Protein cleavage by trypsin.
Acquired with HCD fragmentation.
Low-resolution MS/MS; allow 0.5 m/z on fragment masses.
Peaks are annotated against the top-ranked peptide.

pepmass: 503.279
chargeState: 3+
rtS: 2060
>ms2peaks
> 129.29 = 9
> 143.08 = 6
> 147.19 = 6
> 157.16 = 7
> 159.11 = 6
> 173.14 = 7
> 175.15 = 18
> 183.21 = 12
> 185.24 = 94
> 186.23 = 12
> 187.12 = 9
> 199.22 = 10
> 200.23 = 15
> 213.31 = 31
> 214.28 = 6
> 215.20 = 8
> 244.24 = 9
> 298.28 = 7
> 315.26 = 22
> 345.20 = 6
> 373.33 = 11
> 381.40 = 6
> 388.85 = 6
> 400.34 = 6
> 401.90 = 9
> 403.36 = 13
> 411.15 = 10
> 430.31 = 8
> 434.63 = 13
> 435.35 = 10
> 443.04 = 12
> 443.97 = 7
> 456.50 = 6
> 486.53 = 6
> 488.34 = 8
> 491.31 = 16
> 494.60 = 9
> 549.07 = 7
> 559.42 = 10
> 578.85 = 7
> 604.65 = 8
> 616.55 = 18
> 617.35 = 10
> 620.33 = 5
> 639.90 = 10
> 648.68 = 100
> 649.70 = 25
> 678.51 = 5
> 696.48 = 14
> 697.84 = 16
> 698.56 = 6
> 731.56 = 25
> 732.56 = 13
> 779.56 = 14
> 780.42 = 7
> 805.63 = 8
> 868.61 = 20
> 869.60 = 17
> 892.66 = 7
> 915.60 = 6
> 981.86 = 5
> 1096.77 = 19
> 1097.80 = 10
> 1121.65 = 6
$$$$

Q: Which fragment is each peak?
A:
y1: 175.15
y3: 373.33
y4: 488.34
y5: 616.55
y6: 731.56
y7: 868.61
y8²⁺: 491.31
y9: 1096.77
y9²⁺: 549.07
y11²⁺: 648.68
y12²⁺: 697.84
b2: 213.31
b8: 892.66
y1-H2O: 157.16
b10-H2O²⁺: 559.42
a2: 185.24
y5 13C: 617.35
y6 13C: 732.56
y9 13C: 1097.80

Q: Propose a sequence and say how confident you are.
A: LVAQDIHDKDVVR [0.99]